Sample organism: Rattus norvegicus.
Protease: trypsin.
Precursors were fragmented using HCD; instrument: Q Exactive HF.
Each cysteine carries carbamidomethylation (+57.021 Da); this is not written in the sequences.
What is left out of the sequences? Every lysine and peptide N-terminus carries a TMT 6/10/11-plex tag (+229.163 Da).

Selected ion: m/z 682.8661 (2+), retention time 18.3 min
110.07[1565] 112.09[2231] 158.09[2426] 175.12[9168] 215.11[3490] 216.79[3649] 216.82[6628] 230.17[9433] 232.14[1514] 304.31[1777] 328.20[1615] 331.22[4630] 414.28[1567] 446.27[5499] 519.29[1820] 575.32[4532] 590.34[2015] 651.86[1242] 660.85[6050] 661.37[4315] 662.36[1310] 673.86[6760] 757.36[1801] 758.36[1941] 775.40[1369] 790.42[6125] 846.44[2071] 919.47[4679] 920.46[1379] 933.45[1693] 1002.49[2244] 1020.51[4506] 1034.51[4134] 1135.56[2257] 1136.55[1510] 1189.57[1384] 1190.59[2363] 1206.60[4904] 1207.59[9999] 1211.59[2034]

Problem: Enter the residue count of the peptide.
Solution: 11 residues long.

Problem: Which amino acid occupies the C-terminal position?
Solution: Arginine [R].

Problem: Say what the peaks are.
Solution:
175.12: y1
232.14: y2
446.27: y4
575.32: y5
775.40: y7
1034.51: y10
331.22: b1
519.29: b3
590.34: b4
661.37: b5
790.42: b6
919.47: b7
1020.51: b8
158.09: y1-NH3
215.11: y2-NH3
328.20: y3-NH3
1002.49: b8-H2O
673.86: prec-H2O++
112.09: R-NH3 immonium
230.17: intact tag

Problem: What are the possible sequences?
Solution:
* TTSAAEETIGR - high

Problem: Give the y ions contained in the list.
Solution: y1, y2, y4, y5, y7 and y10.

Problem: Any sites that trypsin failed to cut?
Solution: None were missed.

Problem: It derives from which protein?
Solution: A-kinase anchoring protein 9 (Akap9, A0A0G2K548), residues 1694 to 1704.

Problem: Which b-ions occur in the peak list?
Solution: b1, b3, b4, b5, b6, b7 and b8.